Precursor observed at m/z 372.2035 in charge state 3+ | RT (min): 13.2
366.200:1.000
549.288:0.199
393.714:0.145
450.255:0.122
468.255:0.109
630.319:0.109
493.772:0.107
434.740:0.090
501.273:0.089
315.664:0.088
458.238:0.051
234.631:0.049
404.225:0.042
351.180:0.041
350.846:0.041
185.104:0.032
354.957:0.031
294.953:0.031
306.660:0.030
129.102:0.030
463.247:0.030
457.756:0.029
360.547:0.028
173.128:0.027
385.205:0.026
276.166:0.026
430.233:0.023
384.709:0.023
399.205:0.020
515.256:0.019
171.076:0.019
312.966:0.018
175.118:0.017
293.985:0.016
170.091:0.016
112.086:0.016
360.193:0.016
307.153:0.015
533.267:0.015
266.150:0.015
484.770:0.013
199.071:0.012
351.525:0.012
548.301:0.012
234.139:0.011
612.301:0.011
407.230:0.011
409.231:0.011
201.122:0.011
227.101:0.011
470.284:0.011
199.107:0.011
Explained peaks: y1 +R 175.12, y2 +T 276.17, y3 +Q 404.23, y4 +E 533.27, y5 +P 630.32, y5 2+ 315.66, y6 2+ +R 393.71, y7 2+ +L 450.26, y8 2+ +S 493.77, y4-H2O 515.26, y5-H2O 2+ 306.66, y5-NH3 2+ 307.15, y6-H2O 2+ 384.71, y8-H2O 2+ 484.77, b2-NH3 199.07, b4-NH3 468.26, b4-H2O 2+ 234.14, b4-NH3 2+ 234.63, parent-H2O 3+ 366.20, int SL-CO 173.13, int PE-CO 199.11, int SL 201.12, int PE 227.10, immonium R-NH3 112.09
Possible peptides:
1) QSLRPEQTR: 0.99
Mods: none
Chemical formula: C45H79N17O16
Theoretical neutral mass: 1113.5891 Da
Precursor mass error: -0.4 ppm
Neutral mass: 1113.589 Da

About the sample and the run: The sample: run type: standard. Dissociation method: HCD. Source: synthetic peptides.